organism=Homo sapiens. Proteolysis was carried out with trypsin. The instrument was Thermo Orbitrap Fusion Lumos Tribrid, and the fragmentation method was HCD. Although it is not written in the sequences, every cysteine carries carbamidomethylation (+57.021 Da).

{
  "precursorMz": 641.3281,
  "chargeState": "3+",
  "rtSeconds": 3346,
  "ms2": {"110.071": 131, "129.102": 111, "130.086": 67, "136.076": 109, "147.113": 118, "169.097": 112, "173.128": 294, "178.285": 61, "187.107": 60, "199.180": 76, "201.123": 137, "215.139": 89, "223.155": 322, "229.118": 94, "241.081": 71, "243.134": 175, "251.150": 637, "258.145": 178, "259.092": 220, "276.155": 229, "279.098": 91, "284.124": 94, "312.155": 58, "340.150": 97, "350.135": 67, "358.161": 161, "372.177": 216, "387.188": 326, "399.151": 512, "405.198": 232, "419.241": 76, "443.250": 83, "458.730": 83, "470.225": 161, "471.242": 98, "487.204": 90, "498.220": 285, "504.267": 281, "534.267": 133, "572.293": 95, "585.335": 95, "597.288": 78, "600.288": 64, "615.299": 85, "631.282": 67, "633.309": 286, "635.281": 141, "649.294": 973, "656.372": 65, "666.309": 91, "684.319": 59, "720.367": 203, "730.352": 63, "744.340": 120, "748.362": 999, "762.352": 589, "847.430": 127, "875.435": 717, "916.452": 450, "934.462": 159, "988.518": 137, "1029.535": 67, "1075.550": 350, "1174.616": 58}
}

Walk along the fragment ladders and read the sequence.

Precursor neutral mass is 1920.962 Da (m/z 641.3281, charge state 3+).

y series, read from the C-terminus, starting from water plus a proton (19.018):
y1 147.113: +128.095 = K
y2 276.155: +129.042 = E
y3 405.198: +129.043 = E
y4 504.267: +99.069 = V
y5 633.309: +129.042 = E
y6 762.352: +129.043 = E
y7 875.435: +113.083 = L/I
y8 988.518: +113.083 = L/I
y9 1075.550: +87.032 = S
y10 1174.616: +99.066 = V
End of the y ladder to MH+: 747.35 = a gap, left open

Start at 1.007 (a proton) and follow the b series from the N-terminus:
b2 251.150: +250.143 = possibly H + L/I (order not shown)
b4 419.241: +168.091 = possibly A + P (order not shown)
b5 534.267: +115.026 = D
b6 649.294: +115.027 = D
b7 748.362: +99.068 = V
b8 847.430: +99.068 = V
b9 934.462: +87.032 = S

Result: (250.143 Da)(168.091 Da)DDVVSLLEEVEEK, incomplete where a mass is shown. L = Leu or Ile.

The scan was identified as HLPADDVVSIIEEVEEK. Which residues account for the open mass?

HL accounts for the 250.143 gap (calc. 250.143).
PA accounts for the 168.091 gap (calc. 168.090).
Whole peptide: calculated 1920.968 Da, measured 1920.962.

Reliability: high
Annotation: 748.362 -> b7; 649.294 -> b6; 875.435 -> y7; 251.150 -> b2; 762.352 -> y6; 399.151 -> internal PADD; 916.452 -> b9-H2O; 1075.550 -> y9; 387.188 -> y3-H2O; 223.155 -> a2; 173.128 -> internal SI-CO; 633.309 -> y5; 498.220 -> internal PADDV; 504.267 -> y4; 405.198 -> y3; 276.155 -> y2; 259.092 -> internal EE; 372.177 -> internal IEE; 720.367 -> a7; 258.145 -> y2-H2O; 243.134 -> internal IE; 358.161 -> internal EEV; 934.462 -> b9; 201.123 -> internal SI; 988.518 -> y8; 534.267 -> b5; 110.071 -> Imm-H; 847.430 -> b8; 744.340 -> y6-H2O; 147.113 -> y1; 169.097 -> internal PA; 129.102 -> y1-H2O; 471.242 -> internal IEEV; 340.150 -> internal EEV-H2O; 229.118 -> internal EV; 284.124 -> internal PAD; 487.204 -> internal EEVE; 215.139 -> internal IE-CO; 615.299 -> y5-H2O; 458.730 -> b9-H2O++; 443.250 -> internal SIIE; 597.288 -> internal PADDVV; 419.241 -> b4; 241.081 -> internal EE-H2O; 130.086 -> y1-NH3; 1029.535 -> b10-H2O; 631.282 -> b6-H2O; 730.352 -> b7-H2O; 187.107 -> internal VS; 1174.616 -> y10